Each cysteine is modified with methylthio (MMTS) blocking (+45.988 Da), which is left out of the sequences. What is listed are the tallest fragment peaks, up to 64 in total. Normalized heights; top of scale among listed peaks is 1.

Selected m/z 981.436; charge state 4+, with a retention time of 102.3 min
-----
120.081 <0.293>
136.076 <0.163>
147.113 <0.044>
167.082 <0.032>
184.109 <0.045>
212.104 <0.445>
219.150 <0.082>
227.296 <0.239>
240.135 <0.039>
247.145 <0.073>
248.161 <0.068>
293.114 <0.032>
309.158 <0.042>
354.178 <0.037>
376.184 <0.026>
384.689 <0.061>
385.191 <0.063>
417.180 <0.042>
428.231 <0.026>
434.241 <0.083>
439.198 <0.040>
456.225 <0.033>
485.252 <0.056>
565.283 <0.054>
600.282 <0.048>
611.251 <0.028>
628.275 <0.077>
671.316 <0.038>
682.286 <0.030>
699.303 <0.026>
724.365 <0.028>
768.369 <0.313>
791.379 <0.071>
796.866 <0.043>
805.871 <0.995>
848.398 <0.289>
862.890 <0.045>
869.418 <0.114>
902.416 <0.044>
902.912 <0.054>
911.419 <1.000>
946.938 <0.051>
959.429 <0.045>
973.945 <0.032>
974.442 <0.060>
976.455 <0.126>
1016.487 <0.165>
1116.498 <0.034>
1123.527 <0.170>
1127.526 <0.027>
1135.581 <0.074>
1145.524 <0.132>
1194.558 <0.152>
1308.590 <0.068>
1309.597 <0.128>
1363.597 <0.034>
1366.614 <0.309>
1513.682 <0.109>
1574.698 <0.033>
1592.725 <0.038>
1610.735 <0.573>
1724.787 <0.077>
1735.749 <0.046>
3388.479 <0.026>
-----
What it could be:
1. VFETSSISQRPSQVSSADDESDDFYEFTPADFYR, probability 0.90
Mods: none; Molecular formula: C172H244N42O64; Theoretical neutral mass: 3921.7130 Da; Share of listed intensity explained: 22%; Bond coverage: 12 of 33; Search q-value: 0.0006; Neutral mass: 3921.715 Da; Order taken from the database: V1-F2, T4-R10, P11-Q13, V14-F24, F32-R34
Fragment matches: 485.252 (y3) | 600.282 (y4) | 671.316 (y5) | 768.369 (y6) | 384.689 (y6²⁺) | 869.418 (y7) | 1016.487 (y8) | 1145.524 (y9) | 1308.590 (y10) | 247.145 (b2) | 376.184 (b3) | 1135.581 (b10) | 724.365 (b13²⁺) | 1127.526 (y9-H2O) | 219.150 (a2) | 120.081 (immonium F) | 136.076 (immonium Y)

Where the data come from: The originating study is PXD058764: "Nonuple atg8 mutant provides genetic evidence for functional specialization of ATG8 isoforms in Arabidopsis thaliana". The sample originates from Arabidopsis thaliana. Recorded for this sample: strain: Col-0; material: seedlings, 7-day-old; extract: streptavidin pull-down of biotinylated proteins, on-bead trypsin digest. The peptides result from digestion with trypsin. The peptide ions were fragmented by HCD; the mass spectrometer was Orbitrap Exploris 480.